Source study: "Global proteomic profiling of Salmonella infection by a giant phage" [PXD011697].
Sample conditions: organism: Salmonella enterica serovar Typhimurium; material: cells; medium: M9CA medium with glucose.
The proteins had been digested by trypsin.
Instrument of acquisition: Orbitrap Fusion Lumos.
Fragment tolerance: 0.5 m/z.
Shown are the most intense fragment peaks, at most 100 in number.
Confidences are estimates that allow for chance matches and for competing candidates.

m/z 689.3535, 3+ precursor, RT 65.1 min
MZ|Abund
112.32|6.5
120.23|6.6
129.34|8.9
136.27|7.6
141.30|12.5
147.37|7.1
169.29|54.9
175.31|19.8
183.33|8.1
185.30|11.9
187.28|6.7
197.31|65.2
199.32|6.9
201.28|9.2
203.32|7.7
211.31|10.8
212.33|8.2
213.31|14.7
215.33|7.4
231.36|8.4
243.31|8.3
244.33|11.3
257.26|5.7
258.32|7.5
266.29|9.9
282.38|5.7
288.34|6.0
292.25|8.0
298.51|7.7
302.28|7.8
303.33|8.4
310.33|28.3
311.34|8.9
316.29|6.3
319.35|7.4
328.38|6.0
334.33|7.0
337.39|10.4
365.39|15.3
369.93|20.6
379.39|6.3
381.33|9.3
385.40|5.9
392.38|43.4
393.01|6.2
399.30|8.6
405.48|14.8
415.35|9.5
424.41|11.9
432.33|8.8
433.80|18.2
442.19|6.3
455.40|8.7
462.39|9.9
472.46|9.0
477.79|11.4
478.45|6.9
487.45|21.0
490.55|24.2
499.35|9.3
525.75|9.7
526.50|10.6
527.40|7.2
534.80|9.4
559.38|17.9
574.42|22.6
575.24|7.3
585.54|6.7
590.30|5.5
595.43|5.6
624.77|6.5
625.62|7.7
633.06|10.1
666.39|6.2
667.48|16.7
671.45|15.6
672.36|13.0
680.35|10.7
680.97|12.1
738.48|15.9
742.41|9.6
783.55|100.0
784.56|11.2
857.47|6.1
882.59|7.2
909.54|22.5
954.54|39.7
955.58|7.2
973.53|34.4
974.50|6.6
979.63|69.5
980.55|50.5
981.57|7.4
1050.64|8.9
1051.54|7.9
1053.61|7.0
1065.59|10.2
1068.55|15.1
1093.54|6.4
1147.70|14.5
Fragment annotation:
244.33	y2
334.33	b7(2+)
369.93	b8(2+)
405.48	b9(2+)
433.80	b10(2+)
462.39	y3 or b11(2+)
487.45	y8(2+)
499.35	b5
559.38	y4
667.48	b7
738.48	b8
973.53	y8
974.50	y8 iso1
1093.54	b13
Top hit: RAEAAPAAAGGGIPGM[+15.9949]LPW[+31.9898]PK, 0.75; anything else, 0.25